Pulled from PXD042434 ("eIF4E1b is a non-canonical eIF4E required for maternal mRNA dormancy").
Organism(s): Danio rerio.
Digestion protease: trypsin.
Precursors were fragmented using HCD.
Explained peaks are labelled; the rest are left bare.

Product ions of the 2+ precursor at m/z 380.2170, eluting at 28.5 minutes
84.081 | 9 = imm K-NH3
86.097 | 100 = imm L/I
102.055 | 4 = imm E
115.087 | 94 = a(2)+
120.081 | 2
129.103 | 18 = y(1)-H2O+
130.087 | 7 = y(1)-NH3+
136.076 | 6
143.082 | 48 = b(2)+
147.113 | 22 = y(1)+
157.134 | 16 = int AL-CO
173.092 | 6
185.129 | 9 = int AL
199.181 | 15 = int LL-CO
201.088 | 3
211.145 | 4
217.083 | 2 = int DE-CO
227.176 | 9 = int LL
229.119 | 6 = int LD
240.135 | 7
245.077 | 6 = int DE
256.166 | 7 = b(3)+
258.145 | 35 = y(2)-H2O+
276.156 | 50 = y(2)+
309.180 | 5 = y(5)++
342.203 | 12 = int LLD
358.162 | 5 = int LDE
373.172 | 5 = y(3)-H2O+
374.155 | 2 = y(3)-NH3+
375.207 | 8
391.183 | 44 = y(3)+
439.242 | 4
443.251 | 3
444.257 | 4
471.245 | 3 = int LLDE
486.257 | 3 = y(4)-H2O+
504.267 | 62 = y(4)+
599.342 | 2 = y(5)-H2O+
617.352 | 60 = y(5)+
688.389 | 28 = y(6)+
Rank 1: AALLDEK - 95% / AAIIDEK - 5%
PTMs: none
Formula: C33H58N8O12
Calculated mass: 758.4174 Da
Intensity explained: 94%
Cleavages seen: 6 of 6
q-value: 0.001
Observed mass: 758.419 Da